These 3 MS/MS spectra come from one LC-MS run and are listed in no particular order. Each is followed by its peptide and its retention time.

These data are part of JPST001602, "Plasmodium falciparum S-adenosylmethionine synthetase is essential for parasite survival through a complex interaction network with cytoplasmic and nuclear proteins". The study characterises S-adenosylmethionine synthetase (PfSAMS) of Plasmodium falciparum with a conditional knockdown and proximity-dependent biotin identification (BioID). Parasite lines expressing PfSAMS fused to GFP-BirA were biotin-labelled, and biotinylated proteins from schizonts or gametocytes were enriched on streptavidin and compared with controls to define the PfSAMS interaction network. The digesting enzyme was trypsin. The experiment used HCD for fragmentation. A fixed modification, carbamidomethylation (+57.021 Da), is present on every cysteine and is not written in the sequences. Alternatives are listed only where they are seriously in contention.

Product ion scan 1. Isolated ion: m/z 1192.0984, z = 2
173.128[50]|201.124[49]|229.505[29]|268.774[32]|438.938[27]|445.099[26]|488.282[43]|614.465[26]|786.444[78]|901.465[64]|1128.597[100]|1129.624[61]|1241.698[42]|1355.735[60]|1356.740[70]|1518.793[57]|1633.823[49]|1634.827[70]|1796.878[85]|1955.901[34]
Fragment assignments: 488.28: y4, 786.44: y7, 901.47: y8, 1128.60: y10, 1241.70: y11, 1355.74: y12, 1518.79: y13, 1633.82: y14, 1796.88: y15, 201.12: b2, 173.13: a2, 1356.74: y12 isotope, 1634.83: y14 isotope
Putative IDs:
1) SILDSAYDYNLNLDQAVELAR (prob. 0.99)
Retention time: 40.3 min

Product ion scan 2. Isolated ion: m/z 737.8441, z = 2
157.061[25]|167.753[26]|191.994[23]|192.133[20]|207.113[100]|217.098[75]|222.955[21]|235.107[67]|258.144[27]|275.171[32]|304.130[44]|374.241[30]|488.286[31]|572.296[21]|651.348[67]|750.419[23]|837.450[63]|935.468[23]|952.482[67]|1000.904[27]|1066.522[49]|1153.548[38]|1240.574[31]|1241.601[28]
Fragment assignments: 275.17: y2, 374.24: y3, 488.29: y4, 651.35: y5, 750.42: y6, 837.45: y7, 952.48: y8, 1066.52: y9, 1153.55: y10, 1240.57: y11, 235.11: b2, 258.14: y2-NH3, 217.10: b2-H2O, 304.13: b3-H2O, 207.11: a2
Putative IDs:
1) FSSSNN(+0.98)SVYNVQK (prob. 0.95)
Retention time: 19.3 min

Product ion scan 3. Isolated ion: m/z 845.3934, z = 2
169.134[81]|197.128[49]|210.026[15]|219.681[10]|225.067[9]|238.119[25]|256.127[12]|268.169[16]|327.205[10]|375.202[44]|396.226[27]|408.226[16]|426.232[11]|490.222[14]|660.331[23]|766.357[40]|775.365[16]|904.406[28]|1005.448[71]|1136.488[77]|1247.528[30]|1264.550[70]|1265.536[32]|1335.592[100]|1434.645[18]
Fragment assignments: 375.20: y3, 490.22: y4, 660.33: y6, 775.37: y7, 904.41: y8, 1005.45: y9, 1136.49: y10, 1264.55: y11, 1335.59: y12, 1434.65: y13, 766.36: y14^2+, 256.13: b3, 426.23: b5, 1247.53: y11-NH3, 238.12: b3-H2O, 408.23: b5-H2O, 169.13: PV-CO internal, 197.13: PV internal, 396.23: PVAQ internal
Putative IDs:
1) GTPVAQMTEDAVDAER (prob. 0.99)
Retention time: 26.7 min